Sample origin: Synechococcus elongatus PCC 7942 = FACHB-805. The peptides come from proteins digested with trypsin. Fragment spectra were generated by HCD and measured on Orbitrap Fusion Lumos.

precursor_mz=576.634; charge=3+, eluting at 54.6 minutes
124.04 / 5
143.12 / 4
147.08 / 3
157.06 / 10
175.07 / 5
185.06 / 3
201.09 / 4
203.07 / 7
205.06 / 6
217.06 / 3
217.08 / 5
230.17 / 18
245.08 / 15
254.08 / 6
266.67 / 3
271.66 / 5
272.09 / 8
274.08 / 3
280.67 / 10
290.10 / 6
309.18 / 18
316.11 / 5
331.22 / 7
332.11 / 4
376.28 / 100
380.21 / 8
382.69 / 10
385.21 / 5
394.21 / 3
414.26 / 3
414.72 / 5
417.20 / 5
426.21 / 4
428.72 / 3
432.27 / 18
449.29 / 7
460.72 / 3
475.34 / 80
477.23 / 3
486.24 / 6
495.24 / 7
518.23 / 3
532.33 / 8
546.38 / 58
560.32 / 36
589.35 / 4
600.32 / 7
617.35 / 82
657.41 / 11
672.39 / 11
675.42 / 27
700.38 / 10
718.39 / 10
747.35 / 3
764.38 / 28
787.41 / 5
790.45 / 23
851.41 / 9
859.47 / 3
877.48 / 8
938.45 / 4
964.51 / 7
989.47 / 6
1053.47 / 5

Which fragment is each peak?
y1 (376.28), b4 (617.35), y2 (475.34), y3 (546.38), b3 (560.32), b5 (764.38), y4 (675.42), y5 (790.45), b2 (432.27), cleaved tag (230.17), internal-DE (245.08), y4-H2O (657.41), b5-CH4SO (700.38), internal-SS-H2O (157.06), b6 (851.41), y6 (877.48), internal-SSD-H2O (272.09), a3 (532.33), internal-SD (203.07), b1 (331.22), b4-NH3 (600.32), y7 (964.51), internal-SSD (290.10), b8-CH4SO (989.47), internal-GM[+15.9949] (205.06), internal-DEA (316.11), b8 (1053.47), internal-SS (175.07), internal-DE-CO (217.08), b6-CH4SO (787.41), b7 (938.45), internal-EA (201.09), internal-SDE (332.11), a4 (589.35), internal-SD-H2O (185.06), y6-H2O (859.47), internal-SS-CO (147.08), b5-NH3 (747.35), b2-H2O (414.26)

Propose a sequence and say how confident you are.
[+229.1629]-TTQGM[+15.9949]SSDEAVK[+229.1629] (99%)

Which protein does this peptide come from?
Carboxyl-terminal-processing protease (Synpcc7942_0712, Q31QC5), residues 165 to 176.

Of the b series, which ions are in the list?
b1, b2, b3, b4, b5, b6, b7 and b8.